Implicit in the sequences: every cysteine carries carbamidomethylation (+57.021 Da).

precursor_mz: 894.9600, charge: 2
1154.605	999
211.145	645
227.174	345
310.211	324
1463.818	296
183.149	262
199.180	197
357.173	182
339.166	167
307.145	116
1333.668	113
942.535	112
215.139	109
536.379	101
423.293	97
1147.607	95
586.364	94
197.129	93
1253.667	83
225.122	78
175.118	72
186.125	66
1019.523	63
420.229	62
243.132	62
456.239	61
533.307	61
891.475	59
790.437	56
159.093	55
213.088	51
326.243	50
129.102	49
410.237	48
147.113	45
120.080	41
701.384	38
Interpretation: EINVWQQTWALLCK (prob. 0.99)
Molecular formula: C82H125N21O22S
Monoisotopic mass: 1787.9029 Da
Mass error: +1.4 ppm
Share of listed intensity explained: 26%
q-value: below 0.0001
Organism: Rattus norvegicus
Neutral mass: 1787.905 Da
Stretches of unproven order: E1-I2, W9-A10
Assigned peaks:
147.113 y1
307.145 y2
420.229 y3
533.307 y4
790.437 y6
891.475 y7
1019.523 y8
1147.607 y9
1333.668 y10
243.132 b2
357.173 b3
456.239 b4
129.102 y1-H2O
225.122 b2-H2O
339.166 b3-H2O
215.139 a2
159.093 imm W

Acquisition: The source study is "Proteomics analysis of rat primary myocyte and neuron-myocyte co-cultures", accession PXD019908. organism=Rattus norvegicus. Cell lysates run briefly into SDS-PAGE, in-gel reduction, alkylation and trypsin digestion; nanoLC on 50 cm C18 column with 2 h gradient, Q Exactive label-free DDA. Proteolytic enzyme: trypsin. Acquisition was done on Q Exactive.